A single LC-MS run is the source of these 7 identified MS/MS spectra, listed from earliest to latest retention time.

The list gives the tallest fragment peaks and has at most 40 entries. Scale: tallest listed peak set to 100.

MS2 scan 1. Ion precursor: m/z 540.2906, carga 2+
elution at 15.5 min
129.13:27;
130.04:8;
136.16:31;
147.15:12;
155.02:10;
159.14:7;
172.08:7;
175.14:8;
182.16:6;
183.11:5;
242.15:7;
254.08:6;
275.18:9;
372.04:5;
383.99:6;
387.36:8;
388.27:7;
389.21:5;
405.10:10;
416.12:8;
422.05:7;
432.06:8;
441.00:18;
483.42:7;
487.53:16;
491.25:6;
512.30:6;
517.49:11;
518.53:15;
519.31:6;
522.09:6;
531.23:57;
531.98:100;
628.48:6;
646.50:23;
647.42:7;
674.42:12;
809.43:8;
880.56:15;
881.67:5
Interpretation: QAAYEELKK
Reliability: 0.99
Fragment ions:
129.13:27 "y1-H2O+";
130.04:8 "?";
136.16:31 "Y immonium";
147.15:12 "y1+";
155.02:10 "?";
159.14:7 "?";
172.08:7 "a2+";
175.14:8 "?";
182.16:6 "b2-H2O+";
183.11:5 "?";
242.15:7 "?";
254.08:6 "b3-NH3+";
275.18:9 "y2+";
372.04:5 "?";
383.99:6 "?";
387.36:8 "?";
388.27:7 "?";
389.21:5 "?";
405.10:10 "y6++";
416.12:8 "b4-H2O+";
422.05:7 "?";
432.06:8 "?";
441.00:18 "y7++";
483.42:7 "?";
487.53:16 "?";
491.25:6 "?";
512.30:6 "?";
517.49:11 "y4+";
518.53:15 "?";
519.31:6 "?";
522.09:6 "?";
531.23:57 "prec-H2O++";
531.98:100 "?";
628.48:6 "y5-H2O+";
646.50:23 "y5+";
647.42:7 "y5+ iso1";
674.42:12 "b6-H2O+";
809.43:8 "y6+";
880.56:15 "y7+";
881.67:5 "y7+ iso1"

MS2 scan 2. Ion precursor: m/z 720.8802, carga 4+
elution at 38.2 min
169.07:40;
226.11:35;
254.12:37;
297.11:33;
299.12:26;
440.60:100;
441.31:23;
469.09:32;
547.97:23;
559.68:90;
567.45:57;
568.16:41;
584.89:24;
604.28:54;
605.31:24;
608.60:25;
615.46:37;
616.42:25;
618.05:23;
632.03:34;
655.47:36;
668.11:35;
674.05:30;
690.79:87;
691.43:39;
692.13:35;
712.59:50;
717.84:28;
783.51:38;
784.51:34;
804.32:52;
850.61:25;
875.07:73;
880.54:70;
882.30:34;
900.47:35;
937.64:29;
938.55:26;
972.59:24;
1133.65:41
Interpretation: RC(+57.02)DATPAKPAAVAAPQAAPVGPPAPSQQR
Reliability: 0.90
Fragment ions:
169.07:40 "?";
226.11:35 "?";
254.12:37 "?";
297.11:33 "?";
299.12:26 "b2-H2O+";
440.60:100 "?";
441.31:23 "?";
469.09:32 "?";
547.97:23 "?";
559.68:90 "b17+++";
567.45:57 "y11++";
568.16:41 "?";
584.89:24 "?";
604.28:54 "b5+";
605.31:24 "b5+ iso1";
608.60:25 "?";
615.46:37 "y5+";
616.42:25 "?";
618.05:23 "?";
632.03:34 "?";
655.47:36 "b13++";
668.11:35 "b21+++";
674.05:30 "?";
690.79:87 "b14++";
691.43:39 "?";
692.13:35 "?";
712.59:50 "?";
717.84:28 "?";
783.51:38 "y7+";
784.51:34 "?";
804.32:52 "?";
850.61:25 "?";
875.07:73 "?";
880.54:70 "y8+";
882.30:34 "?";
900.47:35 "b8+";
937.64:29 "y9+";
938.55:26 "?";
972.59:24 "b20++";
1133.65:41 "y11+"

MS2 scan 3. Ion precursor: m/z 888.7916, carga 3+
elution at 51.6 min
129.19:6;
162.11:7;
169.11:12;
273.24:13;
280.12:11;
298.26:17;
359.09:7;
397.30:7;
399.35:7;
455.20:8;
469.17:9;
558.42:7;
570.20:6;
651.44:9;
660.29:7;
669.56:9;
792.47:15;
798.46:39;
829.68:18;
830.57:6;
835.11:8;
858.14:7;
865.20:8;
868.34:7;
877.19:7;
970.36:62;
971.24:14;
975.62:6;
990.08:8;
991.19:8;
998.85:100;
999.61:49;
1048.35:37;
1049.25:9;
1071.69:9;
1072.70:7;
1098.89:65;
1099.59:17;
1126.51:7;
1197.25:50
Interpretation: SGQPVTVGPLAGTGQGADATRGPALEEK
Reliability: 0.90
Fragment ions:
129.19:6 "y1-H2O+";
162.11:7 "?";
169.11:12 "?";
273.24:13 "b3+";
280.12:11 "?";
298.26:17 "?";
359.09:7 "?";
397.30:7 "?";
399.35:7 "?";
455.20:8 "?";
469.17:9 "b5+ or b10++";
558.42:7 "?";
570.20:6 "b6+";
651.44:9 "b7-H2O+";
660.29:7 "?";
669.56:9 "b7+";
792.47:15 "?";
798.46:39 "y25+++";
829.68:18 "y17++";
830.57:6 "?";
835.11:8 "y26-H2O+++";
858.14:7 "?";
865.20:8 "y18++";
868.34:7 "?";
877.19:7 "?";
970.36:62 "y20++";
971.24:14 "?";
975.62:6 "?";
990.08:8 "?";
991.19:8 "?";
998.85:100 "y21++";
999.61:49 "?";
1048.35:37 "y22++";
1049.25:9 "?";
1071.69:9 "y10+";
1072.70:7 "y10+ iso1";
1098.89:65 "y23++";
1099.59:17 "?";
1126.51:7 "?";
1197.25:50 "?"

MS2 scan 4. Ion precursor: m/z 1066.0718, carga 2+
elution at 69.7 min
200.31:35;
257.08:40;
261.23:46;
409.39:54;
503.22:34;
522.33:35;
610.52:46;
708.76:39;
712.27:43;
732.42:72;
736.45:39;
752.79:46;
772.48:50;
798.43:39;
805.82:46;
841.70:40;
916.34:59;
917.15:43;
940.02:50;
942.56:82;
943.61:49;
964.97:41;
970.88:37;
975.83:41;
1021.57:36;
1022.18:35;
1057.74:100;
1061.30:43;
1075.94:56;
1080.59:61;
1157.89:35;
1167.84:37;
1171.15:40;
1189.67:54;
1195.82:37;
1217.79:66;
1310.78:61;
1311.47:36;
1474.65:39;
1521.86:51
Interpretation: GAATPVLVIDDHPIVLQGC(+57.02)R
Reliability: 0.90
Fragment ions:
200.31:35 "?";
257.08:40 "?";
261.23:46 "?";
409.39:54 "?";
503.22:34 "?";
522.33:35 "?";
610.52:46 "b7+";
708.76:39 "?";
712.27:43 "?";
732.42:72 "y6+";
736.45:39 "?";
752.79:46 "?";
772.48:50 "?";
798.43:39 "?";
805.82:46 "?";
841.70:40 "?";
916.34:59 "y16++";
917.15:43 "?";
940.02:50 "?";
942.56:82 "y8+";
943.61:49 "y8+ iso1";
964.97:41 "?";
970.88:37 "?";
975.83:41 "?";
1021.57:36 "?";
1022.18:35 "?";
1057.74:100 "?";
1061.30:43 "?";
1075.94:56 "?";
1080.59:61 "?";
1157.89:35 "?";
1167.84:37 "?";
1171.15:40 "?";
1189.67:54 "b12+";
1195.82:37 "?";
1217.79:66 "?";
1310.78:61 "?";
1311.47:36 "?";
1474.65:39 "?";
1521.86:51 "y13+"

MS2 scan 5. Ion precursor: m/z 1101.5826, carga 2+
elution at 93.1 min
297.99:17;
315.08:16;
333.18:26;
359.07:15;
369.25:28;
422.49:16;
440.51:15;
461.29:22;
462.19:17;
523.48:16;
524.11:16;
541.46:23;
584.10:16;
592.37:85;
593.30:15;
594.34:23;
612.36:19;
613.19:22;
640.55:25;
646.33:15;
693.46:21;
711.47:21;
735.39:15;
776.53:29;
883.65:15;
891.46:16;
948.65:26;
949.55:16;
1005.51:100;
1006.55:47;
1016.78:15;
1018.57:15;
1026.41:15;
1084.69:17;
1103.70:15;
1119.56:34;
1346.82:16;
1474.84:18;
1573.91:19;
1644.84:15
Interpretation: TTIATAAVQNLLGGDALMQASR
Reliability: 0.90
Fragment ions:
297.99:17 "?";
315.08:16 "?";
333.18:26 "y3+";
359.07:15 "?";
369.25:28 "b4-H2O+";
422.49:16 "?";
440.51:15 "?";
461.29:22 "y4+";
462.19:17 "?";
523.48:16 "?";
524.11:16 "?";
541.46:23 "b6-H2O+";
584.10:16 "?";
592.37:85 "y5+";
593.30:15 "y5+ iso1";
594.34:23 "?";
612.36:19 "b7-H2O+";
613.19:22 "?";
640.55:25 "?";
646.33:15 "?";
693.46:21 "?";
711.47:21 "b8-H2O+";
735.39:15 "?";
776.53:29 "y7+";
883.65:15 "?";
891.46:16 "y8+";
948.65:26 "y9+";
949.55:16 "y9+ iso1";
1005.51:100 "y10+";
1006.55:47 "y10+ iso1";
1016.78:15 "?";
1018.57:15 "?";
1026.41:15 "?";
1084.69:17 "b11+";
1103.70:15 "?";
1119.56:34 "?";
1346.82:16 "?";
1474.84:18 "?";
1573.91:19 "?";
1644.84:15 "?"

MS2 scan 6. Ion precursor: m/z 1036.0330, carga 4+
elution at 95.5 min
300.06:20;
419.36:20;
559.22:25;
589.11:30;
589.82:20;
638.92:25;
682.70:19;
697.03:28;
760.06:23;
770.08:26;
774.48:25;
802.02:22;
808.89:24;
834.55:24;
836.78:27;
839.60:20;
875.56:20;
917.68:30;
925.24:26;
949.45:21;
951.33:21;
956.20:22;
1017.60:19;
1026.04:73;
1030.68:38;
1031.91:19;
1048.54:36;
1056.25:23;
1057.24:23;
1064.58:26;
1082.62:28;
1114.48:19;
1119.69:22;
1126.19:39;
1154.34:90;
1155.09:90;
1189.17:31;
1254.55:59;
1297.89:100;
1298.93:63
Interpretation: AIDAAGHPALLFVDGVSSIGSLPFKADEWKVDC(+57.02)AIAGSQK
Reliability: 0.90
Fragment ions:
300.06:20 "b3+";
419.36:20 "y4+";
559.22:25 "?";
589.11:30 "y11++";
589.82:20 "b12++";
638.92:25 "b13++";
682.70:19 "?";
697.03:28 "?";
760.06:23 "?";
770.08:26 "y21+++";
774.48:25 "b16++";
802.02:22 "?";
808.89:24 "?";
834.55:24 "y8+";
836.78:27 "y23+++";
839.60:20 "y15++";
875.56:20 "?";
917.68:30 "b10+";
925.24:26 "?";
949.45:21 "y9+";
951.33:21 "?";
956.20:22 "y27+++";
1017.60:19 "?";
1026.04:73 "?";
1030.68:38 "b11+";
1031.91:19 "?";
1048.54:36 "y10+";
1056.25:23 "?";
1057.24:23 "?";
1064.58:26 "?";
1082.62:28 "?";
1114.48:19 "?";
1119.69:22 "?";
1126.19:39 "?";
1154.34:90 "y21++";
1155.09:90 "?";
1189.17:31 "?";
1254.55:59 "y23++";
1297.89:100 "y24++";
1298.93:63 "?"

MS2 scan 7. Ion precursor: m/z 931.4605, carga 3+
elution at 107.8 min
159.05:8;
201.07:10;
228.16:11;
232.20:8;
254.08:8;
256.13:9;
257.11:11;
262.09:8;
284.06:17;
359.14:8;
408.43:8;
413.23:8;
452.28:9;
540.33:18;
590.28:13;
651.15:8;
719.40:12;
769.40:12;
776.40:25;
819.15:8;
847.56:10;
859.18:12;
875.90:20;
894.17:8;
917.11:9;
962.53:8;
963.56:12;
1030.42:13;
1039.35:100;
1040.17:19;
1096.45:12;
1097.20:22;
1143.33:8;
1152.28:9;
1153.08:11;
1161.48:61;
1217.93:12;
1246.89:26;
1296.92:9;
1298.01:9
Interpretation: LSTGIEDPDDLLRDLDAALTGAHGPTE
Reliability: 0.90
Fragment ions:
159.05:8 "?";
201.07:10 "b2+";
228.16:11 "?";
232.20:8 "y2-NH3+";
254.08:8 "?";
256.13:9 "?";
257.11:11 "?";
262.09:8 "?";
284.06:17 "b3-H2O+";
359.14:8 "b4+";
408.43:8 "?";
413.23:8 "?";
452.28:9 "?";
540.33:18 "y5+";
590.28:13 "?";
651.15:8 "?";
719.40:12 "?";
769.40:12 "y8+";
776.40:25 "?";
819.15:8 "?";
847.56:10 "?";
859.18:12 "?";
875.90:20 "y17++ or b16-H2O++";
894.17:8 "y26+++";
917.11:9 "?";
962.53:8 "?";
963.56:12 "?";
1030.42:13 "?";
1039.35:100 "y20++";
1040.17:19 "?";
1096.45:12 "y21++";
1097.20:22 "?";
1143.33:8 "?";
1152.28:9 "y22-H2O++";
1153.08:11 "?";
1161.48:61 "y22++";
1217.93:12 "y23++";
1246.89:26 "?";
1296.92:9 "y25++";
1298.01:9 "?"

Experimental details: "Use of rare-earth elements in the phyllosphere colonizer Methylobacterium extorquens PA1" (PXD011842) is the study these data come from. Sample organism: Methylorubrum extorquens PA1. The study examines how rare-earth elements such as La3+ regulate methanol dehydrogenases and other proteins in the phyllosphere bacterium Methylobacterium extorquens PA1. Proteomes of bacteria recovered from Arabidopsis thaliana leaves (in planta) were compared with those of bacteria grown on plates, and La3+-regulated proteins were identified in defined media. The sample: strain: PA1; material: bacterial cells. Proteins were digested with trypsin. Mass spectrometer: Orbitrap Fusion. Fragmentation method: HCD. Fragment masses are of low resolution, good to about 0.5 m/z.